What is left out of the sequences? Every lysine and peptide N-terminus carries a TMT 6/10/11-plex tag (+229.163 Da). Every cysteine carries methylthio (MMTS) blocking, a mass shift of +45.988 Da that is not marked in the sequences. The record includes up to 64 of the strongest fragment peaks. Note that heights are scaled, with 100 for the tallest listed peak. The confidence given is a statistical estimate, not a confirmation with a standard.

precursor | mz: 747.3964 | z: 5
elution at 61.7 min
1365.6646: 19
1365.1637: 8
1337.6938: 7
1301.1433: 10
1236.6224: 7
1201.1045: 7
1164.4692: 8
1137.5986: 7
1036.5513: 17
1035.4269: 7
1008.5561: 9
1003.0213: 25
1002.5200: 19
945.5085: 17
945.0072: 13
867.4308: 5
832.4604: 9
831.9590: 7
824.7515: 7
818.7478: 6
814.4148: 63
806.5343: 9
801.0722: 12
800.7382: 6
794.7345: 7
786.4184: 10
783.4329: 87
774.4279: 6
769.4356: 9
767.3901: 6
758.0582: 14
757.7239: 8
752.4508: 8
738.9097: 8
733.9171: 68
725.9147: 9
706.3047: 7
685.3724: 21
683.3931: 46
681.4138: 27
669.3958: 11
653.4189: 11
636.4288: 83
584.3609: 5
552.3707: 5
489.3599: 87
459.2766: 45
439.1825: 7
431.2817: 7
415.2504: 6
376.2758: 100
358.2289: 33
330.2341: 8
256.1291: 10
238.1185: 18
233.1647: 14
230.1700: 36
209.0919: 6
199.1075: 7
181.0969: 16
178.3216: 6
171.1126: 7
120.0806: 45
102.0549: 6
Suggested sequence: QTPEEPPKEAPPEDQ(-17.03)SPTAEEPTGIFLK
Confidence: likely, 65%
Precursor neutral mass: 3731.946 Da
Peak annotations: 376.2758 -> y1, 489.3599 -> y2, 636.4288 -> y3, 806.5343 -> y5, 358.2289 -> b1, 459.2766 -> b2, 685.3724 -> b4, 814.4148 -> b5, 683.3931 -> b8++, 783.4329 -> b10++, 831.9590 -> b11++, 945.0072 -> b13++, 1002.5200 -> b14++, 1365.1637 -> b21++, 738.9097 -> b9-H2O++, 774.4279 -> b10-H2O++, 330.2341 -> a1, 431.2817 -> a2, 786.4184 -> a5, 171.1126 -> internal-GI, 181.0969 -> internal-TP-H2O, 199.1075 -> internal-TP, 238.1185 -> internal-PTG-H2O, 256.1291 -> internal-PTG, 439.1825 -> internal-PPED, 552.3707 -> internal-PPK, 584.3609 -> internal-PKE, 681.4138 -> internal-EPPK, 752.4508 -> internal-PPKEA, 102.0549 -> imm. E, 120.0806 -> imm. F, 230.1700 -> intact tag, 832.4604 -> b11++ isotope, 945.5085 -> b13++ isotope, 1003.0213 -> b14++ isotope, 1365.6646 -> b21++ isotope

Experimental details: Species sampled: Mus musculus. The study asks how the natural compound Corylin delays aging in mice, using proteome, phosphoproteome and lysine acetylome profiling of quadriceps, kidney and liver from male and female mice. Young, aged, and aged Corylin-treated mice are compared, with samples multiplexed by TMT 10-plex labeling alongside a pooled reference channel. These runs are the phosphoproteome part. Protein cleavage by trypsin. Mass spectrometer used: Orbitrap Fusion Lumos.